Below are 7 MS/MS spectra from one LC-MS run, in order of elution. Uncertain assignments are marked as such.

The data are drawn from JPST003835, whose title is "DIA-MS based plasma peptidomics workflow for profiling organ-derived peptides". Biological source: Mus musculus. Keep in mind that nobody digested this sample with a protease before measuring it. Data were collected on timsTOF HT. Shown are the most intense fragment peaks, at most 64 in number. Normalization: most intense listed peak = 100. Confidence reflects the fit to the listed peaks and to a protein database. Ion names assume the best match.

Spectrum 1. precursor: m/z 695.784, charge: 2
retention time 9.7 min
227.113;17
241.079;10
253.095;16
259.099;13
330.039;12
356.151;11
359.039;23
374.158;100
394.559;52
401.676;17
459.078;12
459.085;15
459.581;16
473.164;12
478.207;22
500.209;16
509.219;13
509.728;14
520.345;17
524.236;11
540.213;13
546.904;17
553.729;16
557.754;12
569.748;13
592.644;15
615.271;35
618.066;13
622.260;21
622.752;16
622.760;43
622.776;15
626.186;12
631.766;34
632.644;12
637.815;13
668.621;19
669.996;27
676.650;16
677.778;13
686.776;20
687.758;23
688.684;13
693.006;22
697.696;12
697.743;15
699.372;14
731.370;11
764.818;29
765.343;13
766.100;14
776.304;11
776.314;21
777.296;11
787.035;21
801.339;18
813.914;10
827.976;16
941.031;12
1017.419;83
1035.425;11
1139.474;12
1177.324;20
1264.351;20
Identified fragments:
374.158: y3
776.314: y6
569.748: y9²⁺
253.095: b2
478.207: b4
615.271: b5
801.339: b6
1017.419: b8
509.219: b8²⁺
622.260: b10²⁺
356.151: y3-H2O
500.209: b8-H2O²⁺
686.776: p-H2O²⁺
Potential peptides:
1) HDPQHWSEPEE (strong)

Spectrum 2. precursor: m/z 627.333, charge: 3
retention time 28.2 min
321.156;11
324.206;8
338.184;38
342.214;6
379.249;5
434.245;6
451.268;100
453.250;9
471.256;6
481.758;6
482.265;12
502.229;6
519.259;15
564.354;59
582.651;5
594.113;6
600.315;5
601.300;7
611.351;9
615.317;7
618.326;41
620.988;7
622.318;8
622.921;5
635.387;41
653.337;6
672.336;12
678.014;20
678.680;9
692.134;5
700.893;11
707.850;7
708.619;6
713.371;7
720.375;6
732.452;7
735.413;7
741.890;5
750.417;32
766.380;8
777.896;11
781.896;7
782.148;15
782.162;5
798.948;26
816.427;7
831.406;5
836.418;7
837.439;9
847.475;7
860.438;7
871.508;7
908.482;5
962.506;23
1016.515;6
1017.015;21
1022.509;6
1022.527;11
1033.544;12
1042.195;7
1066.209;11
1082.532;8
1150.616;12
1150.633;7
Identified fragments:
451.268: y3
564.354: y4
635.387: y5
908.482: y8
519.259: y9²⁺
1150.616: y10
434.245: y3-NH3
502.229: b4-H2O
615.317: b5-H2O
Potential peptides:
1) YVQELPLETDGALRYL (strong)

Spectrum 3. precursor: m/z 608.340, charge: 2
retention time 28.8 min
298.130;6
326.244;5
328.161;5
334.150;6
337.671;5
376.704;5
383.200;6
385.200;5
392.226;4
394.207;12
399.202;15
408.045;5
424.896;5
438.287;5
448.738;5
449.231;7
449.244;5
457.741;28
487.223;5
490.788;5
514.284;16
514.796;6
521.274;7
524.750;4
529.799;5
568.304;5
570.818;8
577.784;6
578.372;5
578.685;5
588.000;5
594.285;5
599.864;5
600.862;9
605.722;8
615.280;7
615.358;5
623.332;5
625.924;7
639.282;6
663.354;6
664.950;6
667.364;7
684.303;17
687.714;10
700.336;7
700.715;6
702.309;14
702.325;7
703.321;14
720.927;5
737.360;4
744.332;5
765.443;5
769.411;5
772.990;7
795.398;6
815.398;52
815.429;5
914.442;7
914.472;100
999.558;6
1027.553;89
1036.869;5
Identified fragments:
487.223: b4
615.280: b5
702.309: b6
815.398: b7
914.472: b8
457.741: b8²⁺
1027.553: b9
514.284: b9²⁺
570.818: b10²⁺
684.303: b6-H2O
399.202: b7-H2O²⁺
448.738: b8-H2O²⁺
449.231: b8-NH3²⁺
999.558: a9
326.244: int IVL
449.244: b8-H2O²⁺ M+1
Potential peptides:
1) SRQDQSIVLLG (strong)

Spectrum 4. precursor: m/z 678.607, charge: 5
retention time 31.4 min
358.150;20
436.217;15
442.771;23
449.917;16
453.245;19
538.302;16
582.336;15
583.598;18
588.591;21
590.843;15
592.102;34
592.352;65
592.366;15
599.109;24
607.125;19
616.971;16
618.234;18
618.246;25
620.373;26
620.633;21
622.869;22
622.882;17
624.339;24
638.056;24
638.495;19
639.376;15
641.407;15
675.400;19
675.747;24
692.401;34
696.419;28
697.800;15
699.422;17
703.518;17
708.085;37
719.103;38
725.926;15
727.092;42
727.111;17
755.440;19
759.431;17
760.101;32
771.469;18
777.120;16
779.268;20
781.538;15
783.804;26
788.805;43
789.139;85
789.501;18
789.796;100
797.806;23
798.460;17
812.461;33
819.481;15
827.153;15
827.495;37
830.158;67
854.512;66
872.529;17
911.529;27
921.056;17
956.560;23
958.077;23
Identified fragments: no ion series assigned
Potential peptides: no confident match

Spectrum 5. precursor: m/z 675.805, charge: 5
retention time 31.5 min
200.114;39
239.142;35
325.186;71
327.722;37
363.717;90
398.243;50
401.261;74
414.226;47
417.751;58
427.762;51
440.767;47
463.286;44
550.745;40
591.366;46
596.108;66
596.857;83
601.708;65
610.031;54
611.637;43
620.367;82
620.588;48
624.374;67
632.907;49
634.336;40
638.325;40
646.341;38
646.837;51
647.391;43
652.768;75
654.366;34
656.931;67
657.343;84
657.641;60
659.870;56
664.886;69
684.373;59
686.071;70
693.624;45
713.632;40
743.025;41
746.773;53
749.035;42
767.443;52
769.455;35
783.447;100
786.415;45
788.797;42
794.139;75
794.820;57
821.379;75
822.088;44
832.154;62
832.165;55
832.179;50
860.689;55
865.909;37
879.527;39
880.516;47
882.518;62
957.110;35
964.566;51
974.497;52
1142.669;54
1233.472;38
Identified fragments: no ion series assigned
Potential peptides: none found

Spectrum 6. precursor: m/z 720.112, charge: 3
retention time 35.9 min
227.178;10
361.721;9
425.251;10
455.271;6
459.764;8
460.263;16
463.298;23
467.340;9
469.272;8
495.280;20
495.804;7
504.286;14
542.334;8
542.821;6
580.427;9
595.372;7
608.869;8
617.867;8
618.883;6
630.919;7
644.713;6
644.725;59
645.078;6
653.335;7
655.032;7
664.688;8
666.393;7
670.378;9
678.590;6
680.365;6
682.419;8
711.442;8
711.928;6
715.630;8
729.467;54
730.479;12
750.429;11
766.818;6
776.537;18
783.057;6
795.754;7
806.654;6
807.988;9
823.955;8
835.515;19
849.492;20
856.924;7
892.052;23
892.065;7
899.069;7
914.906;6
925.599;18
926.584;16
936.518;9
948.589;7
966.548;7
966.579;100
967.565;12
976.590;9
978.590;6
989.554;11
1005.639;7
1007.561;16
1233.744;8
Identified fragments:
729.467: y6
925.599: y8
463.298: y8²⁺
542.334: y10²⁺
966.579: y19²⁺
644.725: y19³⁺
682.419: y20³⁺
227.178: b2
976.590: b10
1233.744: b13
892.052: b18²⁺
948.589: b19²⁺
Potential peptides:
1) LIPAPRGTGIVSAPVPKKLLM (strong)

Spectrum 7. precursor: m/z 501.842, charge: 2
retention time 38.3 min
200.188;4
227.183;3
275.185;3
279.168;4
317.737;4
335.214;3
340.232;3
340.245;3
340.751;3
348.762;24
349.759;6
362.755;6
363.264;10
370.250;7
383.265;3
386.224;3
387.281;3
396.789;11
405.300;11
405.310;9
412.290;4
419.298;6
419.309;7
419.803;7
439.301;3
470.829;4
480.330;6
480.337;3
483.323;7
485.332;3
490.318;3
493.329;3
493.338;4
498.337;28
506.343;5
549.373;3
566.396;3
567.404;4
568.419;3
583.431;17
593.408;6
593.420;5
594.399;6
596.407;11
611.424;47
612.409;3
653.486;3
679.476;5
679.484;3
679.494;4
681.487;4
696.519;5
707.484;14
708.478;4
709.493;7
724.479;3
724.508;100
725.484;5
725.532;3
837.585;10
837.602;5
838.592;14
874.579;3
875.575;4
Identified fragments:
279.168: y2
874.579: y8
498.337: b5
611.424: b6
724.508: b7
362.755: b7²⁺
837.585: b8
419.298: b8²⁺
480.330: b5-H2O
593.408: b6-H2O
594.399: b6-NH3
707.484: b7-NH3
493.329: p-NH3²⁺
Potential peptides:
1) KGAKLILIF (strong)